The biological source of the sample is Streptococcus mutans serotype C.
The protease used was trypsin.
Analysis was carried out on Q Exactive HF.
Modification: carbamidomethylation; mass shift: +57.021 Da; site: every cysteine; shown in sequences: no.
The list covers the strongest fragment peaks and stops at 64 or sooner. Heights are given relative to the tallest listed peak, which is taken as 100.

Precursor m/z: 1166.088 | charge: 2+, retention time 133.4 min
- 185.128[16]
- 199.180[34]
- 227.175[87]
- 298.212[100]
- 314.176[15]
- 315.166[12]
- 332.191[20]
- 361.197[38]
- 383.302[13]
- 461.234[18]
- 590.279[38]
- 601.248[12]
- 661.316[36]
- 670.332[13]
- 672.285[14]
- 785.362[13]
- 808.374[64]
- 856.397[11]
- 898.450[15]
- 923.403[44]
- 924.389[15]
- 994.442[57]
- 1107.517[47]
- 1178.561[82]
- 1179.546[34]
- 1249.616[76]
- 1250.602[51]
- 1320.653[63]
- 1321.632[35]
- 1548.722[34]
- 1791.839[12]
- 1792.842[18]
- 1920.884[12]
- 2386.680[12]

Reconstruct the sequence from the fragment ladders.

A precursor at m/z 1166.088 with charge 2+ means a neutral mass of 2330.161 Da.

y series, C-terminal residue first, counted from water plus a proton (19.018):
y? 332.191: +313.173 = an unread stretch
y? 461.234: +129.043 = E
y? 590.279: +129.045 = E
y? 661.316: +71.037 = A
y? 808.374: +147.058 = F
y? 923.403: +115.029 = D
y? 994.442: +71.039 = A
y? 1107.517: +113.075 = L/I
y? 1178.561: +71.044 = A
y? 1249.616: +71.055 = A
y? 1320.653: +71.037 = A
y? 1791.839: +471.186 = an unread stretch
y? 1920.884: +129.045 = E
What remains between the final y ion and the whole peptide (MH+)? 410.28 = an unread stretch

b series, N-terminal residue first, counted from a proton (1.007):
b2 227.175: +226.168 = tentatively L/I + L/I
b3 298.212: +71.037 = A
b? 898.450: +600.238 = an unread stretch

Given the precursor mass, the b ion at 298.212 and the y ion at 1920.884 break bonds that are 113.08 apart: L/I
Given the precursor mass, the b ion at 898.450 and the y ion at 1791.839 break bonds that are 358.11 apart: an unread stretch
Given the precursor mass, the b ion at 898.450 and the y ion at 1320.653 break bonds that are 113.07 apart: L/I

Together the steps give [gap 226.168]ALE[gap 358.11]LAAALADFAEE[gap 313.173], with each open stretch written as its mass. Read L as L or I.

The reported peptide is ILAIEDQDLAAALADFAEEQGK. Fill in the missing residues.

226.168: IL, 226.168 by calculation
358.11: DQD, 358.112 by calculation
313.173: QGK, 313.175 by calculation
The whole peptide comes to 2330.164 Da, against 2330.161 measured.

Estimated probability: 99%
Assigned peaks: y3 332.19, y4 461.23, y5 590.28, y6 661.32, y7 808.37, y8 923.40, y9 994.44, y10 1107.52, y11 1178.56, y12 1249.62, y13 1320.65, y17 1791.84, y18 1920.88, b2 227.18, b3 298.21, b8 898.45, y3-NH3 315.17, a2 199.18, int(LA) 185.13, y17 isotope 1792.84